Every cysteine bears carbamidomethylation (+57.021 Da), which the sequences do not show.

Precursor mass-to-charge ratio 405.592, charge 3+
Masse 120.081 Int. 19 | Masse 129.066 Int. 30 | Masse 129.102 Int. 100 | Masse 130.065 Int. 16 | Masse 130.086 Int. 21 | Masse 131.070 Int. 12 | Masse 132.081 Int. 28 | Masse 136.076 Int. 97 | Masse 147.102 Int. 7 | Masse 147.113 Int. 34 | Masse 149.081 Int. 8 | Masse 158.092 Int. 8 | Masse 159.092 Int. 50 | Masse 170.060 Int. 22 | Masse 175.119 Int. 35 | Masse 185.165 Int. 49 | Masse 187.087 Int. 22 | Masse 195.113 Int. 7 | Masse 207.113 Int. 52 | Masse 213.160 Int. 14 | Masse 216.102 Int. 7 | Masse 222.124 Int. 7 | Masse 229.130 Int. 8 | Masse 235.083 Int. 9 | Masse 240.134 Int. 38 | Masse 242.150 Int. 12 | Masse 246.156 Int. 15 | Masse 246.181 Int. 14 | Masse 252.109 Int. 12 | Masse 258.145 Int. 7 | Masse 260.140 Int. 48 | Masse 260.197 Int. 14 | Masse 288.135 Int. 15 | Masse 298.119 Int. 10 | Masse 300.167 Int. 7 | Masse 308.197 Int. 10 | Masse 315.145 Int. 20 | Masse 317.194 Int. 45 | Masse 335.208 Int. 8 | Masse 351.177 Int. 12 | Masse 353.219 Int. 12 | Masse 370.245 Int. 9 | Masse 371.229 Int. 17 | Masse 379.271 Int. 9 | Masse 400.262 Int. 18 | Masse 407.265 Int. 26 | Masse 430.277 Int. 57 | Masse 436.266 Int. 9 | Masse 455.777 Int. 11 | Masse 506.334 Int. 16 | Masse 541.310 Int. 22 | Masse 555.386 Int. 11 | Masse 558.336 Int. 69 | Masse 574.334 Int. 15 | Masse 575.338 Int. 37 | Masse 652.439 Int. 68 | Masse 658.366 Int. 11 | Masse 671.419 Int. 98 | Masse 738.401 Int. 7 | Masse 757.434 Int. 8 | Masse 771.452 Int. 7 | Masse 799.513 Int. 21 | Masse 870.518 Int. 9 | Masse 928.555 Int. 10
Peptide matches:
1. VLVNHPPLVVK | 0.90
Mods: none
Theoretical neutral mass: 1213.7547 Da
Backbone bonds with an ion: 7 of 10
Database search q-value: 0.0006
Order not fixed by the main ion series: V1-L2, V3-H5
Explained peaks: y1 = 147.113, y2 = 246.181, y5 = 555.386, y6 = 652.439, b2 = 213.160, b7 = 757.434, b8 = 870.518, y1-H2O = 129.102, y1-NH3 = 130.086, a2 = 185.165

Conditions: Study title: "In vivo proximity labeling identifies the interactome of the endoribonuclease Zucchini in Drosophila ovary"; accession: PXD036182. Sample from Drosophila melanogaster. The sample was digested using trypsin. Spectra were acquired by HCD fragmentation; the instrument was Orbitrap Eclipse.